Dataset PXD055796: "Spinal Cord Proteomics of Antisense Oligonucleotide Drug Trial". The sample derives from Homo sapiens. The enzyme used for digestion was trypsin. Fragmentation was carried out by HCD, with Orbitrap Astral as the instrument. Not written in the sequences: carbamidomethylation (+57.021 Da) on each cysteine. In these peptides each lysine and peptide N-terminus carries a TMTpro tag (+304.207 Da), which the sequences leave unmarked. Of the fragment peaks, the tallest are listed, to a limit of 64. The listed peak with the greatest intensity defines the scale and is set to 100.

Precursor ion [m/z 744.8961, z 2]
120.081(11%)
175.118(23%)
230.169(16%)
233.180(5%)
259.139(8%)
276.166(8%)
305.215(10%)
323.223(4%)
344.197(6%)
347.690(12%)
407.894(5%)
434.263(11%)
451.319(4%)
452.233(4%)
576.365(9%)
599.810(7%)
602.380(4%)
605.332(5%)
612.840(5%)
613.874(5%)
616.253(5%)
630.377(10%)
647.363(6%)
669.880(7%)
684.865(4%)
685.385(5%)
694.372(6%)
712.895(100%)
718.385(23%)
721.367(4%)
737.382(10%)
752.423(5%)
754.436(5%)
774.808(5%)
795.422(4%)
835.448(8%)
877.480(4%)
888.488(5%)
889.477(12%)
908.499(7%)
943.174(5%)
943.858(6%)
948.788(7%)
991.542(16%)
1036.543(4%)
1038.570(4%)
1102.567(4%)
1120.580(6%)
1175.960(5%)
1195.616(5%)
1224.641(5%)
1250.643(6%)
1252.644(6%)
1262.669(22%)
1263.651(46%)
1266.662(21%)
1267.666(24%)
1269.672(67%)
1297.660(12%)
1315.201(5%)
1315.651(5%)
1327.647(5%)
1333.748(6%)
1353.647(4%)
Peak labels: y1 +R (175.118); y2 +T (276.166); y6 (795.422); y7 +I (908.499); b3 +EM(ox)I (694.372); y2-17 (259.139); y8-64 (991.542); b3-64 (630.377); b5-64 (889.477); b6-64 (1036.543); b7-18 (1195.616); b8-17 (1297.660); parent-64^2+ (712.895); imm. F (120.081); cleaved tag (305.215)
Sequence: EM(ox)IMQFITR, probability 0.90
Molecular formula: C59[13C]7H110N14[15N]2O18S2
Monoisotopic mass: 1487.7801 Da
Mass error: -1.6 ppm
Share of listed intensity explained: 34%
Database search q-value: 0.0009
Protein: Dynamin-3 (DNM3, Q9UQ16)
Observed mass: 1487.778 Da
Order not shown by the fragments: E1-M2, M4-I7